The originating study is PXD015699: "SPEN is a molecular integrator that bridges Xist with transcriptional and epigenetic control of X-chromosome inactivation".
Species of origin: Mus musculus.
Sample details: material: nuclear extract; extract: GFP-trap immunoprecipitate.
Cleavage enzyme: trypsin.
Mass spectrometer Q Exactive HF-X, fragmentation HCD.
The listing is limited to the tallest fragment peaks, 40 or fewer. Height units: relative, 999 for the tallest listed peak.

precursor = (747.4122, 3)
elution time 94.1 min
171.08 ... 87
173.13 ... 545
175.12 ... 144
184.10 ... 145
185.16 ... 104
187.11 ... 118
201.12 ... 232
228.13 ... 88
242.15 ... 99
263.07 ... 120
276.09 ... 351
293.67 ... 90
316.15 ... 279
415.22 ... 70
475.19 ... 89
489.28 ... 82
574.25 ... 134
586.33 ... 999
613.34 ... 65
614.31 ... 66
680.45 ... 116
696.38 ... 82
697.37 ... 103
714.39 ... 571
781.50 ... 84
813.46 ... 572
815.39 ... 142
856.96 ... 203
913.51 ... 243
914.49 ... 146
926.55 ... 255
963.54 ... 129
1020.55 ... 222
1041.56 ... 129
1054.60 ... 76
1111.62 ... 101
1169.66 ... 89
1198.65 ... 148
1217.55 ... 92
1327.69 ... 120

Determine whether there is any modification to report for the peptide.
No, nothing to report.

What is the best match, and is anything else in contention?
#1 SLDVLSEDVLKDLSIFYRK, probability 99%

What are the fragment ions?
813.46 [y6], 714.39 [b13^2], 173.13 [a2], 316.15 [b3], 926.55 [y7], 913.51 [y15^2], 201.12 [b2], 1020.55 [y17^2], 856.96 [y14^2], 1041.56 [y8], 1169.66 [y9], 415.22 [b4], 613.34 [y4]

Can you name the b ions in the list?
b2, b3, b4 and b13.

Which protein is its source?
Inhibitor of Bruton tyrosine kinase (Ibtk, Q6ZPR6), residues 912 to 930.

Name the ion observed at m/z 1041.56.
The ion y8 accounts for m/z 1041.56: the last 8 residues (DLSIFYRK), charge 1+.

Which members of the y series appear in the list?
y4, y6, y7, y8, y9, y14, y15 and y17.